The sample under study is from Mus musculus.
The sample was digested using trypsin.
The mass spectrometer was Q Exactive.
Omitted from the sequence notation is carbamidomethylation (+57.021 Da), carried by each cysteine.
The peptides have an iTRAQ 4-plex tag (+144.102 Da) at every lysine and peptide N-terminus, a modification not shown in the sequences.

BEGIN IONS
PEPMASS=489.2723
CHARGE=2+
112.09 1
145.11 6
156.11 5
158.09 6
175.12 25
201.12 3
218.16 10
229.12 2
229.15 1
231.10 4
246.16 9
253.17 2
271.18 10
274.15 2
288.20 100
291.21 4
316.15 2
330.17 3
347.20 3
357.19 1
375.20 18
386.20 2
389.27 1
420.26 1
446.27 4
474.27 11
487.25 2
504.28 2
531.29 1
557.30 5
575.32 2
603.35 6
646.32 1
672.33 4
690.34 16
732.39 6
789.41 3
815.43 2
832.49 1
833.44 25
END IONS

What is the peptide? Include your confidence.
TEVTDLR
How sure: 0.99

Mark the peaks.
y1 (175.12), y2 (288.20), y4 (504.28), y5 (603.35), y6 (732.39), b1 (246.16), b2 (375.20), b3 (474.27), b4 (575.32), b5 (690.34), y1-NH3 (158.09), y2-NH3 (271.18), y3-NH3 (386.20), y4-NH3 (487.25), b2-H2O (357.19), b4-H2O (557.30), b5-H2O (672.33), a1 (218.16), a2 (347.20), a3 (446.27), int(VT) (201.12), int(EV) (229.12), int(VTD) (316.15), int(EVT) (330.17), immonium R-NH3 (112.09), intact tag (145.11)

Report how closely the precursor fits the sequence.
The error is -1.1 ppm relative to the theoretical m/z of 489.2728.

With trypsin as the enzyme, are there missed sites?
There are none.

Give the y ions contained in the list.
y1, y2, y4, y5 and y6.